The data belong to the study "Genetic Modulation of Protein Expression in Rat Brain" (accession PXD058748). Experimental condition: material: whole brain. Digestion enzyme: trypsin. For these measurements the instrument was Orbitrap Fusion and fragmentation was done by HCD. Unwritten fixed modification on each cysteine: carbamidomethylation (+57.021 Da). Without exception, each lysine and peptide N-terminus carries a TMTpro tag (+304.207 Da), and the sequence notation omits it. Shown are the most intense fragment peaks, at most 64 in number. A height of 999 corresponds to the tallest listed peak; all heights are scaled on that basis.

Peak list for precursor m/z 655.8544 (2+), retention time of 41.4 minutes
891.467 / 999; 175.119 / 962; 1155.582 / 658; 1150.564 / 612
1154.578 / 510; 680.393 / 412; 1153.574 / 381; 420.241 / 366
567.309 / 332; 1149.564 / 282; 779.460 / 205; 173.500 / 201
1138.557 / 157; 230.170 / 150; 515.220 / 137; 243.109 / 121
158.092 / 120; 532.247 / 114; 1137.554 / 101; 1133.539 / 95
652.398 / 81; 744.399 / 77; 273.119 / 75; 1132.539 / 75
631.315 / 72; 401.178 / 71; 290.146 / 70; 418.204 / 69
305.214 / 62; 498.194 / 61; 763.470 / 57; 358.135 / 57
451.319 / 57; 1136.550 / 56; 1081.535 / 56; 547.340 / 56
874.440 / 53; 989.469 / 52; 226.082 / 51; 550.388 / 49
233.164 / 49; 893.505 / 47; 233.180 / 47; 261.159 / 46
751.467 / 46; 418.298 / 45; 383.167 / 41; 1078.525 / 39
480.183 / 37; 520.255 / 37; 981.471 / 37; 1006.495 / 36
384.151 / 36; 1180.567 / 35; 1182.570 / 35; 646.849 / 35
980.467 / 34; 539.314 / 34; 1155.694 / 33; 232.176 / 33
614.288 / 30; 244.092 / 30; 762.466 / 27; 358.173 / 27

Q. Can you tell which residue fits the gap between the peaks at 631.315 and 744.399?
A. The residue matching the gap of 113.084 is leucine or isoleucine (L/I), residue mass 113.084.

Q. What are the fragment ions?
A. y7 (891.467), y1 (175.119), b3 (680.393), b1 (420.241), b2 (567.309), b4 (779.460), y4-17 (515.220), internal-NQ (243.109), y1-17 (158.092), y4 (532.247), a3 (652.398), y6 (744.399), y2-17 (273.119), y5 (631.315), y3-17 (401.178), y2 (290.146), y3 (418.204), whole tag (305.214), internal-NQD (358.135), y7-17 (874.440), internal-FL-28 (233.164), b5 (893.505), internal-FL (261.159), a4 (751.467), precursor-18^2 (646.849), a2 (539.314), y5-17 (614.288), internal-QD (244.092)

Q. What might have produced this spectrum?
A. DFLVNQDR
Match confidence: near certain, 99%